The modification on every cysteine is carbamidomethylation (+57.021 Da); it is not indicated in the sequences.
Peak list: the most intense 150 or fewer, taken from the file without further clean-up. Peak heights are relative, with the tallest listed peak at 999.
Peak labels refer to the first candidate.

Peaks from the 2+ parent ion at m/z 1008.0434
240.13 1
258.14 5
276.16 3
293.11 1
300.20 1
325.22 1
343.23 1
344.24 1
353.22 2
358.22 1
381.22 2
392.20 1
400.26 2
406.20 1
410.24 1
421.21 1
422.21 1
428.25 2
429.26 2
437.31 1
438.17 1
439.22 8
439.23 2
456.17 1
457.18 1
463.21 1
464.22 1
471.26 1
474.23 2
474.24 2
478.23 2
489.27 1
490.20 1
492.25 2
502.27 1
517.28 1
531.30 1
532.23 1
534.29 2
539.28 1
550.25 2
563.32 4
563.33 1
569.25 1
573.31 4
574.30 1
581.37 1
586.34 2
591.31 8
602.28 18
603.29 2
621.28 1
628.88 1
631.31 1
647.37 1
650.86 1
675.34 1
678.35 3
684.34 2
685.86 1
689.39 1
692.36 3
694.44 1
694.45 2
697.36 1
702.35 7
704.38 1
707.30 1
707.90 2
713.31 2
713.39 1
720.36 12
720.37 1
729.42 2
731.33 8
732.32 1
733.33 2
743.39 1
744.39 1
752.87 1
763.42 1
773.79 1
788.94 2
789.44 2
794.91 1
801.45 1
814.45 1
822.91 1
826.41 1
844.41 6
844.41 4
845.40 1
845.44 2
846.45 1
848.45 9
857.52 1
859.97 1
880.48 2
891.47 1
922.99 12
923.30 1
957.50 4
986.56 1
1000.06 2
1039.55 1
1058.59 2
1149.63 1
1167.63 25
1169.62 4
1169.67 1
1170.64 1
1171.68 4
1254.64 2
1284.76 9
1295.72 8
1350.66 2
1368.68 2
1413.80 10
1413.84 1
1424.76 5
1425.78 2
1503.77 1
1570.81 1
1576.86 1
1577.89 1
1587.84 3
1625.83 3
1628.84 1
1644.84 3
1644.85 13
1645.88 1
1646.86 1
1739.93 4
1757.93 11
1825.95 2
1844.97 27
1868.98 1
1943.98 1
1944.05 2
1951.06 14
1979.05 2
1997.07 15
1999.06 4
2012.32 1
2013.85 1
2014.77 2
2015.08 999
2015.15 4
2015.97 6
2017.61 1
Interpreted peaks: 276.16 y2+ +EK, 439.22 y3+ +Y, 602.28 y4+ +Y, 731.33 y5+ +E, 844.41 y6+ +L, 957.50 y7+ +L, 1167.63 y9+ +PL, 1295.72 y10+ +K, 1424.76 y11+ +E, 1587.84 y12+ +Y, 1644.85 y13+ +G, 1757.93 y14+ +L, 1844.97 y15+ +S, 922.99 y15++, 1944.05 y16+ +V, 258.14 b3+ +AVS, 428.25 b5+ +LG, 591.31 b6+ +Y, 720.36 b7+ +E, 848.45 b8+ +K, 1058.59 b10+ +PL, 1171.68 b11+ +L, 586.34 b11++, 1284.76 b12+ +L, 1413.80 b13+ +E, 1576.86 b14+ +Y, 1739.93 b15+ +Y, 1868.98 b16+ +E, 421.21 y3-H2O+, 713.31 y5-H2O+, 1149.63 y9-H2O+, 704.38 y11-NH3++, 1570.81 y12-NH3+, 240.13 b3-H2O+, 353.22 b4-H2O+, 410.24 b5-H2O+, 573.31 b6-H2O+, 702.35 b7-H2O+, 400.26 a5+, 563.32 a6+, 692.36 a7+, 2015.08 p+
Peptide candidates: {"AVSLGYEKPLLLEYYEK": "probable"}
PTMs: none; Molecular formula: C96H147N19O28; Mass error: +3.0 ppm; Share of listed intensity explained: 87%; Backbone bonds with an ion: 15 of 16; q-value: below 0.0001

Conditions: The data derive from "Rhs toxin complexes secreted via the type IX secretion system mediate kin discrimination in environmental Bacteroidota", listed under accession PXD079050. The analysed material came from Chryseobacterium nematophagum. The sample: material: culture supernatant (secreted proteins); time: overnight culture; extract: TCA precipitation. The protein sample was treated with trypsin for digestion. Instrument for these spectra: timsTOF HT.